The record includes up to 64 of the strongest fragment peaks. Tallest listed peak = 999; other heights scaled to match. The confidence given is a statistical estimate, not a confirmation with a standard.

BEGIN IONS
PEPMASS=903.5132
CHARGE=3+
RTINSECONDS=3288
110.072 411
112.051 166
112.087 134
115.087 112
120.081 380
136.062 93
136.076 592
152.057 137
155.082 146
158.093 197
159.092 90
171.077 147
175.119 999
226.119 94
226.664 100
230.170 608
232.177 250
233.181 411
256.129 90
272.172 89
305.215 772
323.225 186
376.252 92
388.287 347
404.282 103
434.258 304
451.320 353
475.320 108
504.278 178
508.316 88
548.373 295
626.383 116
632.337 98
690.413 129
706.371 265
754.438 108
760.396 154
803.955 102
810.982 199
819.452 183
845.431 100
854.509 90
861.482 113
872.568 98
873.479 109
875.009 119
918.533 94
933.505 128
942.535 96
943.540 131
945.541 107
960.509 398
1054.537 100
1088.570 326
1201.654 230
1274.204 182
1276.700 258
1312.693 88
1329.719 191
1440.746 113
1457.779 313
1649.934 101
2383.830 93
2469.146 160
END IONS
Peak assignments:
mz,ion
175.12,y1
504.28,y4
632.34,y5
760.40,y6
873.48,y7
960.51,y8
1088.57,y9
1201.65,y10
1329.72,y11
1457.78,y12
945.54,y13++
434.26,b1
706.37,b4
819.45,b5
626.38,b6++
690.41,b7++
754.44,b8++
810.98,b9++
875.01,b10++
918.53,b11++
158.09,y1-NH3
1312.69,y11-NH3
1440.75,y12-NH3
112.09,immonium R-NH3
305.22,cleaved tag
Possible identities:
#1 [TMTpro]-EGSQLK[TMTpro]QQIQSIQQSIER (firm)
Mods: a TMTpro tag on the N-terminus and a TMTpro tag on K6
Precursor error: +2.4 ppm
Bonds covered: 13 of 17
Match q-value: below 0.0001
Protein's organism: Homo sapiens
Measured neutral mass: 2707.518 Da
Residues whose order the peaks leave open: G2-Q4, S15-E17

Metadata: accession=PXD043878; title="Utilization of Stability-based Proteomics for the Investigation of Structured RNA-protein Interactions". Sample from Homo sapiens. Recorded for this sample: strain: LNCaP; material: nuclear lysate. The digestion used trypsin. The measurements used Orbitrap Exploris 480 as the mass spectrometer and HCD for fragmentation.